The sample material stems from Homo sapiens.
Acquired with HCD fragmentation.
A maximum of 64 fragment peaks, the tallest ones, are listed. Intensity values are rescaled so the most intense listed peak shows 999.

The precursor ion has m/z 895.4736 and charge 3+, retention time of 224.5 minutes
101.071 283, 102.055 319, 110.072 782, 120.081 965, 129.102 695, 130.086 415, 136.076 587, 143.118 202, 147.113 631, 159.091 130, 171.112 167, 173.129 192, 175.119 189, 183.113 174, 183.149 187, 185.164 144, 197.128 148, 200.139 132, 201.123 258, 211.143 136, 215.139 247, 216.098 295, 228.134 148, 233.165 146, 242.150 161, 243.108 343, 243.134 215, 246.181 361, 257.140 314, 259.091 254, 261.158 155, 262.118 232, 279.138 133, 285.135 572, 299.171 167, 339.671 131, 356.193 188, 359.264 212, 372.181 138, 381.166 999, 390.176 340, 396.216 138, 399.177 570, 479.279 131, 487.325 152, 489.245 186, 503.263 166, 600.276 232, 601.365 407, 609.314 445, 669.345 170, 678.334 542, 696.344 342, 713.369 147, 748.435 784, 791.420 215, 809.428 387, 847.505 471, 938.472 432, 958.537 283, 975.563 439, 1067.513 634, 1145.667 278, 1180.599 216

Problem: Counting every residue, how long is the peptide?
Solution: Peptide length = 24 residues.

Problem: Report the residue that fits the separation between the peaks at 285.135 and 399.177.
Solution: The distance between the peaks is 114.042, which fits the residue mass of asparagine (N), 114.043.

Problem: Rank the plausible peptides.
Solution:
1. HFNPLSLEELGSNTGIQVFNQIVK - 0.99

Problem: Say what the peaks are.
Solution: y1 (147.11) | y2 (246.18) | y3 (359.26) | y4 (487.33) | y5 (601.37) | y6 (748.44) | y7 (847.51) | y8 (975.56) | y10 (1145.67) | b2 (285.14) | b3 (399.18) | b5 (609.31) | b6 (696.34) | b7 (809.43) | b8 (938.47) | b9 (1067.51) | b10 (1180.60) | y1-18 (129.10) | y1-17 (130.09) | y8-17 (958.54) | b3-18 (381.17) | b6-18 (678.33) | b6-18^2 (339.67) | b7-18 (791.42) | b7-18^2 (396.22) | a2 (257.14) | int LG-28 (143.12) | int LG (171.11) | int LS-28 (173.13) | int LS-18 (183.11) | int PL-28 (183.15) | int QV-28 (200.14) | int LS (201.12) | int PL (211.14) | int LE-28 (215.14) | int NT (216.10) | int QV (228.13) | int IQ (242.15) | int NQ (243.11) | int LE (243.13) | int EE (259.09) | int FN (262.12) | int GIQ (299.17) | int NQI (356.19) | int FNQ (390.18) | int QVFN (489.25) | int FNQI (503.26) | int PLSLEE (669.35) | imm Q (101.07) | imm E (102.06) | imm H (110.07) | imm F (120.08)

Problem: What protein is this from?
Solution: Glia-derived nexin (SERPINE2, P07093), residues 21 to 44.

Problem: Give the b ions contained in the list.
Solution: b2, b3, b5, b6, b7, b8, b9 and b10.

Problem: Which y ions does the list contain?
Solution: y1, y2, y3, y4, y5, y6, y7, y8 and y10.